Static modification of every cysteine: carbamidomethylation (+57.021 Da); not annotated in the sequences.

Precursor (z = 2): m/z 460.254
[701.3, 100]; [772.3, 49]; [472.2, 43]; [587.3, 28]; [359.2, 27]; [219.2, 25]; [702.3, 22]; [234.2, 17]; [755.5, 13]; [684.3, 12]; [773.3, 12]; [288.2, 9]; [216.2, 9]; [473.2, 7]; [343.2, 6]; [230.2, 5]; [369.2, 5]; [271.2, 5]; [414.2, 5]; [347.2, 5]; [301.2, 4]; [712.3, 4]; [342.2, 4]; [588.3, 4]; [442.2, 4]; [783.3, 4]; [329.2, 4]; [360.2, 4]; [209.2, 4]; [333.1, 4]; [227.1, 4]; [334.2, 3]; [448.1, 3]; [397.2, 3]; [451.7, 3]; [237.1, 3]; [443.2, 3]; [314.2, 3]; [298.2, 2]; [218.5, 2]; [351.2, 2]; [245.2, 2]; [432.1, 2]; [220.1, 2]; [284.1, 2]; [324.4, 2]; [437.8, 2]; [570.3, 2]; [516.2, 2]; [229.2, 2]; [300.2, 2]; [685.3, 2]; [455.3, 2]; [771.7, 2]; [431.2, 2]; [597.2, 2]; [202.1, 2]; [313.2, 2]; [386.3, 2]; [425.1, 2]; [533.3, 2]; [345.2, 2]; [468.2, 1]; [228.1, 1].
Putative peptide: FANDLALR
Probability correct: 99%
Not ruled out: none close
Modifications: none; Matched intensity: 69%; Bond coverage: 6 of 7; Species: Bacillus subtilis
Peak assignments:
mz,ion
288.2,y2
359.2,y3
472.2,y4
587.3,y5
701.3,y6
772.3,y7
219.2,b2
333.1,b3
448.1,b4
271.2,y2-NH3
684.3,y6-NH3
360.2,y3+i
473.2,y4+i
588.3,y5+i
685.3,y6-NH3+i
702.3,y6+i
773.3,y7+i

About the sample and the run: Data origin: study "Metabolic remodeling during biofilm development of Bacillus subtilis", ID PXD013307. The sample originates from Bacillus subtilis subsp. subtilis NCIB 3610 = ATCC 6051 = DSM 10. The sample: strain: NCIB 3610; material: pellicle biofilm cells; time: 32 h. Digestion was done with trypsin. MS2 fragmentation method: HCD. MS2 resolution: low (0.5 m/z tolerance).